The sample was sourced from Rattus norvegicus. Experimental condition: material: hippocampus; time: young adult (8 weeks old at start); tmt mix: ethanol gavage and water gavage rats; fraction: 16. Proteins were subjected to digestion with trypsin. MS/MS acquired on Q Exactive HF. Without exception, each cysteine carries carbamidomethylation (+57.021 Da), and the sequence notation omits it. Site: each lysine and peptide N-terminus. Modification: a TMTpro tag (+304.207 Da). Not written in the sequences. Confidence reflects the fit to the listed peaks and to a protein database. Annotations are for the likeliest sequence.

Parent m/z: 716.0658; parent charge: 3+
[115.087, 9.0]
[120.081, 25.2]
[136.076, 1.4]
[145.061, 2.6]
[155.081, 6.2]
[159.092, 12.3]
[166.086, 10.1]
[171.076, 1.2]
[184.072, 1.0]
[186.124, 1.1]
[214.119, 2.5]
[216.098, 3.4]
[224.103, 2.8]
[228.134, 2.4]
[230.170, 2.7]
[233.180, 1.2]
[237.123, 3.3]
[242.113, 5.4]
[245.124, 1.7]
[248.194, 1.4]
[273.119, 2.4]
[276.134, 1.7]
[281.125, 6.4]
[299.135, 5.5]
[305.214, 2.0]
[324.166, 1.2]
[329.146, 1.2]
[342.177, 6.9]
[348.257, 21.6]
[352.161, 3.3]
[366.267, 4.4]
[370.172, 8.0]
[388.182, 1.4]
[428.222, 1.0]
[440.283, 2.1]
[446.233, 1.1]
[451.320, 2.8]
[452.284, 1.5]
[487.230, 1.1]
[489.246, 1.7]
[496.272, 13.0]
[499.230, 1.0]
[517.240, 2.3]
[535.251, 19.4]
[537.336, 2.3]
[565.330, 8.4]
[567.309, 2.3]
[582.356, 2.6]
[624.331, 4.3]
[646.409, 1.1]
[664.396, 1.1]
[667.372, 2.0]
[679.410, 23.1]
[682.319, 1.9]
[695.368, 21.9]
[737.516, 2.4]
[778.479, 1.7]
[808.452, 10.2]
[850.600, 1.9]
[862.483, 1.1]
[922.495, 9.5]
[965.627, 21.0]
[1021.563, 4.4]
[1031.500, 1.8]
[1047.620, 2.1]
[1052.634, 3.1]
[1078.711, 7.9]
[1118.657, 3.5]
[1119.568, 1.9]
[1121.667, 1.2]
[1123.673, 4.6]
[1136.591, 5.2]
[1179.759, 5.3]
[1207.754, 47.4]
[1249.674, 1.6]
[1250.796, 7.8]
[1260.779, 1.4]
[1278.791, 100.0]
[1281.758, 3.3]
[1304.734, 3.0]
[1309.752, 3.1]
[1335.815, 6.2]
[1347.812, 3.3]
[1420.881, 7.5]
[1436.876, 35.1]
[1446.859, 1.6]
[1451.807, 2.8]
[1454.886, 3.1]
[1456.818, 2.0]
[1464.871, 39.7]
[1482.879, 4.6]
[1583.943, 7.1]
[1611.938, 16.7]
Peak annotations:
1278.79: b6+
1207.75: b5+
1464.87: b7+
1436.88: a7+
120.08: immonium F
965.63: b3+
535.25: y6+
1611.94: b8+
159.09: immonium W
166.09: y1+
370.17: internal PGSGA
1078.71: b4+
1250.80: a6+
1583.94: a8+
155.08: internal PG
299.14: internal PGSG
242.11: internal PGS
1179.76: a5+
216.10: internal SGA
237.12: y2+
224.10: internal PGS-H2O
145.06: internal GS
737.52: b1+
273.12: internal GSGA
517.24: y6-H2O+
305.21: cleaved tag
682.32: y7+
850.60: b2+
276.13: y3-H2O+
1446.86: b7-H2O+
1260.78: b6-H2O+
Candidate: KLDLEAWFPGSGAF, 0.99
Modifications: only the fixed ones; Molecular formula: C90[13C]14H154N18[15N]4O26; Precursor error: -0.0 ppm; Share of listed intensity explained: 61%; Bonds covered: 10 of 13; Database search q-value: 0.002; Protein's organism: Rattus norvegicus; Measured neutral mass: 2145.176 Da; Cleavage: one end was not made by the enzyme; Order taken from the database: P9-G12